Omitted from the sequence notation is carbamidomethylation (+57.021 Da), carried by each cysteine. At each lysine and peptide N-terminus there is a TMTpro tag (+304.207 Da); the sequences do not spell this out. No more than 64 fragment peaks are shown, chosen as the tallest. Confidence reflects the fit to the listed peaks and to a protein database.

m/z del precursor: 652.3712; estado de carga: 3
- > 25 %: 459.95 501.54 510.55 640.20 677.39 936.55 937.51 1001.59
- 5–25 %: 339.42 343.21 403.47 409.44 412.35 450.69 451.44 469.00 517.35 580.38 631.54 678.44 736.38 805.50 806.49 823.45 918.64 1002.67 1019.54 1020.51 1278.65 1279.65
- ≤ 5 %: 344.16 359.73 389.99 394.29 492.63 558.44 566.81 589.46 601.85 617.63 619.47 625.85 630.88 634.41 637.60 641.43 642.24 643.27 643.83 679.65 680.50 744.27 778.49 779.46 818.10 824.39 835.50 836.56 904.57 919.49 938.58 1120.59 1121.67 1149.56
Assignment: SSASVSLPSGTPEK
Match confidence: very strong, 99%
Elemental formula: C72[13C]14H145N17[15N]4O29
Precursor mass error: +2.5 ppm
Matched intensity: 72%
Cleavages seen: 9 of 13
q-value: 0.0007
Source protein: Uncharacterized protein (Q99PL9)
Protein positions: 15-28
Observed mass: 1954.092 Da
Fragment annotation:
| m/z | ion |
|---|---|
| 339.42 | y3++ |
| 451.44 | y1+ |
| 459.95 | b7-H2O++ |
| 469.00 | b7++ |
| 510.55 | y7++ |
| 517.35 | b8++ |
| 566.81 | y8++ |
| 580.38 | y2+ |
| 589.46 | b10++ |
| 640.20 | b11++ |
| 677.39 | y3+ |
| 678.44 | y3+ isotope |
| 736.38 | b5+ |
| 778.49 | y4+ |
| 805.50 | b6-H2O+ |
| 806.49 | b6-H2O+ isotope |
| 823.45 | b6+ |
| 824.39 | b6+ isotope |
| 835.50 | y5+ |
| 904.57 | y6-H2O+ |
| 936.55 | b7+ |
| 937.51 | b7+ isotope |
| 1001.59 | y7-H2O+ |
| 1002.67 | y7-H2O+ isotope |
| 1019.54 | y7+ |
| 1020.51 | y7+ isotope |
| 1120.59 | b9+ |
| 1121.67 | b9+ isotope |
| 1278.65 | b11+ |
| 1279.65 | b11+ isotope |

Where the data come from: This one is from Mus musculus. Experimental condition: material: retina; mixed conditions: nine mouse strains at 4, 12 and 18 months, both sexes, plus pooled carrier channel. The protease used was trypsin. The peptide ions were fragmented by CID; the mass spectrometer was Orbitrap Eclipse. MS2 resolution: low (0.5 m/z tolerance).